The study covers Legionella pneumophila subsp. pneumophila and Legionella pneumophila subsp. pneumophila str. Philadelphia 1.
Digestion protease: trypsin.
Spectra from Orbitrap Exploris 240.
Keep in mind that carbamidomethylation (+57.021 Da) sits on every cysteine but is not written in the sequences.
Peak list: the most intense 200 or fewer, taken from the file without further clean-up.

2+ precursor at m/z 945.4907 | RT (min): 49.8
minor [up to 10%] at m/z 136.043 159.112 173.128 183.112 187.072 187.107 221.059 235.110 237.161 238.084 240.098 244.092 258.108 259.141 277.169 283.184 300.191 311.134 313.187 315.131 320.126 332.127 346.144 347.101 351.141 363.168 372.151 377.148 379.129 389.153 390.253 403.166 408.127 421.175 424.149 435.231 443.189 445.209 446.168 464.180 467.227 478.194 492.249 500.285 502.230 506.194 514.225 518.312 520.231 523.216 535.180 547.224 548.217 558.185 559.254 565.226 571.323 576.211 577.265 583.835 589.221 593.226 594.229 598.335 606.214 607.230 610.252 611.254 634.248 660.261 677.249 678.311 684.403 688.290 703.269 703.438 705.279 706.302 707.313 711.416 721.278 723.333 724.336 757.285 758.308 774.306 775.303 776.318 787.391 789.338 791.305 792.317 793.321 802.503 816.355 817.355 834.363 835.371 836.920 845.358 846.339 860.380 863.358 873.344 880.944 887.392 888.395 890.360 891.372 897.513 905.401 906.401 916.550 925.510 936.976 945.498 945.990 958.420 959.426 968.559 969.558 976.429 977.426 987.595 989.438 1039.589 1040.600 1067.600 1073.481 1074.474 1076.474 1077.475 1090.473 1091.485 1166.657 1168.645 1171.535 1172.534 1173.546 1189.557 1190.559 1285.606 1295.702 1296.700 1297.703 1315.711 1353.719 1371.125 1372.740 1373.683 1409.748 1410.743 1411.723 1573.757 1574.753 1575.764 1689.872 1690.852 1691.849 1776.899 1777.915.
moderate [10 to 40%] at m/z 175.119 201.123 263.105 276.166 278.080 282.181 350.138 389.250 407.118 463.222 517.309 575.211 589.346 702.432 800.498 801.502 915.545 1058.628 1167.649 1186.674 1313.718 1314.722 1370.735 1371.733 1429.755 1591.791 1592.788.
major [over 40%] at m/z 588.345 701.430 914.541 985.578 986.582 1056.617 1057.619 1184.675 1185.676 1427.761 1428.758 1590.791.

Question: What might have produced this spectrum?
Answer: ISVM[Dioxidation]GGEQAANVLAQITR - probable

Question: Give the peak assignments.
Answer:
m/z 175.119: y1
m/z 276.166: y2
m/z 389.250: y3
m/z 517.309: y4
m/z 588.345: y5
m/z 701.430: y6
m/z 800.498: y7
m/z 914.541: y8
m/z 985.578: y9
m/z 1056.617: y10
m/z 1184.675: y11
m/z 1313.718: y12
m/z 1370.735: y13
m/z 1427.761: y14
m/z 1590.791: y15
m/z 1689.872: y16
m/z 1776.899: y17
m/z 201.123: b2
m/z 300.191: b3
m/z 463.222: b4
m/z 577.265: b6
m/z 706.302: b7
m/z 834.363: b8
m/z 905.401: b9
m/z 1090.473: b11
m/z 1189.557: b12
m/z 1373.683: b14
m/z 259.141: y2-NH3
m/z 500.285: y4-NH3
m/z 571.323: y5-NH3
m/z 684.403: y6-NH3
m/z 897.513: y8-NH3
m/z 968.559: y9-NH3
m/z 1039.589: y10-NH3
m/z 1166.657: y11-H2O
m/z 1167.649: y11-NH3
m/z 583.835: y11-H2O 2+
m/z 1295.702: y12-H2O
m/z 1296.700: y12-NH3
m/z 1353.719: y13-NH3
m/z 1409.748: y14-H2O
m/z 1410.743: y14-NH3
m/z 1573.757: y15-NH3
m/z 787.391: y15-NH3 2+
m/z 836.920: y16-NH3 2+
m/z 183.112: b2-H2O
m/z 282.181: b3-H2O
m/z 445.209: b4-H2O
m/z 502.230: b5-H2O
m/z 559.254: b6-H2O
m/z 688.290: b7-H2O
m/z 816.355: b8-H2O
m/z 887.392: b9-H2O
m/z 958.420: b10-H2O
m/z 1171.535: b12-H2O
m/z 1172.534: b12-NH3
m/z 1285.606: b13-NH3
m/z 173.128: a2
m/z 678.311: a7
m/z 936.976: prec-NH3 2+
m/z 159.112: internal SV-CO
m/z 187.072: internal GE
m/z 187.107: internal SV
m/z 221.059: internal M[Dioxidation]G
m/z 235.110: internal VM[Dioxidation]-CO
m/z 240.098: internal EQ-H2O
m/z 244.092: internal GGE
m/z 258.108: internal EQ
m/z 263.105: internal VM[Dioxidation]
m/z 278.080: internal M[Dioxidation]GG
m/z 313.187: internal LAQ
m/z 315.131: internal GEQ
m/z 320.126: internal VM[Dioxidation]G
m/z 332.127: internal SVM[Dioxidation]-H2O
m/z 350.138: internal SVM[Dioxidation]
m/z 372.151: internal GGEQ
m/z 377.148: internal VM[Dioxidation]GG
m/z 277.169: y2 M+1
m/z 283.184: b3-H2O M+1
m/z 351.141: internal SVM[Dioxidation] M+1
m/z 390.253: y3 M+1
m/z 518.312: y4 M+1
m/z 589.346: y5 M+1
m/z 702.432: y6 M+1
m/z 703.438: y6 M+2
m/z 801.502: y7 M+1
m/z 802.503: y7 M+2
m/z 817.355: b8-H2O M+1
m/z 835.371: b8 M+1
m/z 888.395: b9-H2O M+1
m/z 906.401: b9 M+1
m/z 915.545: y8 M+1
m/z 916.550: y8 M+2
m/z 959.426: b10-H2O M+1
m/z 969.558: y9-NH3 M+1
m/z 986.582: y9 M+1
m/z 1040.600: y10-NH3 M+1
m/z 1057.619: y10 M+1
m/z 1058.628: y10 M+2
m/z 1091.485: b11 M+1
m/z 1168.645: y11-NH3 M+1
m/z 1173.546: b12-NH3 M+1
m/z 1185.676: y11 M+1
m/z 1186.674: y11 M+2
m/z 1190.559: b12 M+1
m/z 1297.703: y12-NH3 M+1
m/z 1314.722: y12 M+1
m/z 1371.733: y13 M+1
m/z 1372.740: y13 M+2
m/z 1428.758: y14 M+1
m/z 1429.755: y14 M+2
m/z 1574.753: y15-NH3 M+1
m/z 1575.764: y15-NH3 M+2
m/z 1591.791: y15 M+1
m/z 1592.788: y15 M+2
m/z 1777.915: y17 M+1

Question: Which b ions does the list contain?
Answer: b2, b3, b4, b6, b7, b8, b9, b11, b12 and b14.

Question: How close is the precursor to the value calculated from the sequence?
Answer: Calc. m/z 945.4911, error -0.4 ppm.

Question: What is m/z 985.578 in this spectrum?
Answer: The peak at m/z 985.578 is y9: the last 9 residues (ANVLAQITR), charge 1+.

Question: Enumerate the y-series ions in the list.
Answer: y1, y2, y3, y4, y5, y6, y7, y8, y9, y10, y11, y12, y13, y14, y15, y16 and y17.